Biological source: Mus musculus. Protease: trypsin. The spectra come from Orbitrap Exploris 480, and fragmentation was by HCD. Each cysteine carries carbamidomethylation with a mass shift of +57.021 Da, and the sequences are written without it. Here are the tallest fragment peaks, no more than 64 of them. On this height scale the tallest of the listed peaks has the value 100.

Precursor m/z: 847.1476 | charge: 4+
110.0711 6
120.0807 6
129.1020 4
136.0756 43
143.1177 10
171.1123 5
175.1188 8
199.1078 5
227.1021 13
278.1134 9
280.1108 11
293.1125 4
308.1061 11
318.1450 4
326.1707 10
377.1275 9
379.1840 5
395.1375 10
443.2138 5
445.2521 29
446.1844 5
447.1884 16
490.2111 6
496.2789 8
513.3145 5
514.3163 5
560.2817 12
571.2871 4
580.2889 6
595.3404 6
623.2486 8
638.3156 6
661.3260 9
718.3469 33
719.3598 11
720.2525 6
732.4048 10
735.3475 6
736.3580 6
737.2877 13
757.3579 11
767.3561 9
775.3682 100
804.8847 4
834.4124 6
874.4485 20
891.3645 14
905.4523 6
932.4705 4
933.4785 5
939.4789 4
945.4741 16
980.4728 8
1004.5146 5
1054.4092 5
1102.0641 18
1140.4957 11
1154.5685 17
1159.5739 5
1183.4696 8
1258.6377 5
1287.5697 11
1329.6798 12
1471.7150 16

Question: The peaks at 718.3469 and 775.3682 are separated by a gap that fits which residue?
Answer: Subtraction gives 57.0213, which matches the residue mass of glycine (G) (57.0215).

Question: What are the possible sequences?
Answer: CFSIDNPGYEPEVVAVHPGGDTVAVGGTDGNVR
Certainty: high

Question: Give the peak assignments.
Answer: 775.37 y8+ | 136.08 imm Y | 718.35 y7+ | 445.25 y4+ | 1102.06 y23++ | 447.19 int PGYE | 1471.72 y16+ | 945.47 y10+ | 891.36 b8+ | 737.29 b6+ | 227.10 int EP | 560.28 y5+ | 280.11 a2+ | 757.36 y8-H2O+ | 308.11 b2+ | 326.17 int PEV | 395.14 b3+ | 143.12 int VA-CO | 661.33 y6+ | 377.13 b3-H2O+ | 175.12 y1+ | 623.25 b5+ | 496.28 int PEVVA | 1183.47 b10+ | 110.07 imm H | 736.36 y16++ | 595.34 int PEVVAV | 120.08 imm F | 490.21 b4-H2O+ | 171.11 int VA | 379.18 y8-H2O++ | 199.11 int EP-CO | 293.11 int YE | 939.48 y20++ | 804.88 y17++ | 318.15 int PGY

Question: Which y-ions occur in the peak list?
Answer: y1, y4, y5, y6, y7, y8, y10, y16, y17, y20 and y23.

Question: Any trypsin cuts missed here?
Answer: None.

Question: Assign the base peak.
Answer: The signal at m/z 775.3682 corresponds to y8+, namely the last 8 residues (GGTDGNVR), charge 1+.

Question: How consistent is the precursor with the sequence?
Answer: Calculation gives m/z 847.1493, hence an error of -2.0 ppm.